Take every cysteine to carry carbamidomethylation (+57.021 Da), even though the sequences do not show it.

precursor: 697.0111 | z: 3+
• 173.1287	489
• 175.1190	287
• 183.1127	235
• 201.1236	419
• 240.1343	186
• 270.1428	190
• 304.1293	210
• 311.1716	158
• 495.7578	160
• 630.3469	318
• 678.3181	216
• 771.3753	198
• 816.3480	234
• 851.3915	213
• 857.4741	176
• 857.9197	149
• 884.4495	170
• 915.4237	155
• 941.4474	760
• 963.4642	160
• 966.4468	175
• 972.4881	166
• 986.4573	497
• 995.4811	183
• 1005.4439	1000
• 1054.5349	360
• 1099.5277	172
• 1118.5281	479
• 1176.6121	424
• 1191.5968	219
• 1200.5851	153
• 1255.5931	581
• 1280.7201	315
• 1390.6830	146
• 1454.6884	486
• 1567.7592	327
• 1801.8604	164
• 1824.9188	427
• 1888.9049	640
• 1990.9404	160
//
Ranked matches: {"VTSSFIAQHIGTNFYM(ox)TR": "secure"}
Modified residues: oxidation on M16
Formula: C93H141N25O28S
Calculated monoisotopic mass: 2088.0099 Da
Mass error: +0.8 ppm
Bonds covered: 10 of 17
Source protein: Spermine/spermidine synthase family protein (SMACR_03851, A0A8S8ZEQ9)
Residues: 209-226
Taxon: Sordaria macrospora
Residues the ladder does not order: A7-Q8, G11-T17
Peak annotations: 175.1190 -> y(1) | 1005.4439 -> y(8) | 1118.5281 -> y(9) | 1255.5931 -> y(10) | 1454.6884 -> y(12) | 1567.7592 -> y(13) | 857.9197 -> y(14)^2 | 1801.8604 -> y(15) | 1888.9049 -> y(16) | 995.4811 -> y(17)^2 | 201.1236 -> b(2) | 941.4474 -> y(8)-64 | 1054.5349 -> y(9)-64 | 1191.5968 -> y(10)-64 | 1390.6830 -> y(12)-64 | 986.4573 -> y(17)-18^2 | 183.1127 -> b(2)-18 | 270.1428 -> b(3)-18 | 173.1287 -> a(2)

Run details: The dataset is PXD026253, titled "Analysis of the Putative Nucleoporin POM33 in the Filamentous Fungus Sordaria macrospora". Derived from Sordaria macrospora. Sample details: material: mycelium; medium: biomalt maize medium (BMM), liquid; time: 3 days growth; extract: anti-TagRFP-T pulldown, in-gel tryptic digest. Digestion protease: trypsin. Tandem mass spectra were obtained on Q Exactive HF. Peaks come from MaxQuant's processed lists, in which most multiply charged fragments are given as 1+.